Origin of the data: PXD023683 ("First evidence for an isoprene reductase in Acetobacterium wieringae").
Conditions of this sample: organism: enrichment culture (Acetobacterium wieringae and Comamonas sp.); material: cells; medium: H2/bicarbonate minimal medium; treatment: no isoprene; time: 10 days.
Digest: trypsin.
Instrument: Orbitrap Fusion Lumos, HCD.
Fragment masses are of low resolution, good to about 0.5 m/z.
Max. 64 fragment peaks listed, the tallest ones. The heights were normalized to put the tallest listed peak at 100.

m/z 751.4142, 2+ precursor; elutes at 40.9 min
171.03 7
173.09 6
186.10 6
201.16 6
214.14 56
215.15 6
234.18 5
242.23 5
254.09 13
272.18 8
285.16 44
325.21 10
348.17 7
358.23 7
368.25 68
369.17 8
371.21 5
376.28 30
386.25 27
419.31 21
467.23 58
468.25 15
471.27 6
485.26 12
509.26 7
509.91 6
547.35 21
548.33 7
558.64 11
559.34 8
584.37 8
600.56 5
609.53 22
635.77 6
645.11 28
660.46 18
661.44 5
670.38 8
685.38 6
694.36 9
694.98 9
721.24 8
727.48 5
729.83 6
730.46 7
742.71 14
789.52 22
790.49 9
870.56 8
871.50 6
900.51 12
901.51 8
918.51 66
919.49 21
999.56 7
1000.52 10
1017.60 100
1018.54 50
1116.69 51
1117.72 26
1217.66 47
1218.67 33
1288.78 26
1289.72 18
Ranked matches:
  [Carbamyl]-AVATVVEELKANSK (90%)
PTMs: carbamylation on the N-terminus
Matched intensity: 83%
Cleavages seen: 12 of 13
Observed mass: 1500.814 Da
Order taken from the database: S13-K14
Interpreted peaks: y2 234.18, y3 348.17, y4 419.31, y5 547.35, y6 660.46, y7 789.52, y8 918.51, y9 1017.60, y9++ 509.26, y10 1116.69, y11 1217.66, y11++ 609.53, y12 1288.78, y12++ 645.11, y13++ 694.36, b2 214.14, b3 285.16, b4 386.25, b5 485.26, b6 584.37, y8-H2O 900.51, y9-H2O 999.56, y9-NH3 1000.52, y11-H2O++ 600.56, b4-H2O 368.25, b5-H2O 467.23, a2 186.10, a4 358.23, prec-H2O++ 742.71, b4-H2O isotope 369.17, b5-H2O isotope 468.25, y5 isotope 548.33, y6 isotope 661.44, y7 isotope 790.49, y8 isotope 919.49, y9 isotope 1018.54, y10 isotope 1117.72, y11 isotope 1218.67, y12 isotope 1289.72